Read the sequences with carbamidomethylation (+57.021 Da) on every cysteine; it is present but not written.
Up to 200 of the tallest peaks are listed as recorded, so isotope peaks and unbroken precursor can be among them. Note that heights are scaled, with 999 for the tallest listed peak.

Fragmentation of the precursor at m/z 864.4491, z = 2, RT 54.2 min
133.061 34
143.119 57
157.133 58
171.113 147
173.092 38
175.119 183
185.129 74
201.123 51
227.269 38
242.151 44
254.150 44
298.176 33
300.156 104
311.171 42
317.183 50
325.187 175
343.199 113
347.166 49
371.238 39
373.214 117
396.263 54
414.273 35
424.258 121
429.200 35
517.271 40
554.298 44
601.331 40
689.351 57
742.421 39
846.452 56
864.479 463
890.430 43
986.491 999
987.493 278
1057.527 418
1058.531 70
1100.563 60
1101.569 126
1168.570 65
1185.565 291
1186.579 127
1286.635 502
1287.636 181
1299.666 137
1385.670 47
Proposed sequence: GIATVTQAPAEATGLGDR
Assignment confidence: 99%
Mods: none
Formula: C72H122N22O27
Matched intensity: 65%
Backbone bonds with an ion: 10 of 17
Assignments: 175.12 -> y1 | 347.17 -> y3 | 517.27 -> y5 | 689.35 -> y7 | 986.49 -> y10 | 1057.53 -> y11 | 1286.64 -> y13 | 171.11 -> b2 | 242.15 -> b3 | 343.20 -> b4 | 742.42 -> b8 | 1168.57 -> y12-17 | 325.19 -> b4-18 | 424.26 -> b5-18 | 143.12 -> a2 | 157.13 -> IA-28 internal | 173.09 -> AT internal | 185.13 -> IA internal | 201.12 -> TV internal | 987.49 -> y10 isotope | 1058.53 -> y11 isotope | 1287.64 -> y13 isotope

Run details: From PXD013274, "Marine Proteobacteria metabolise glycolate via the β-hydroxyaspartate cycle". The analysed material came from Paracoccus denitrificans PD1222. Experimental condition: strain: PD1222; material: cells; time: mid-exponential phase; extract: SDS lysate, tryptic peptides (SP3). Digestion protease: trypsin. Note that the instrument was Q Exactive.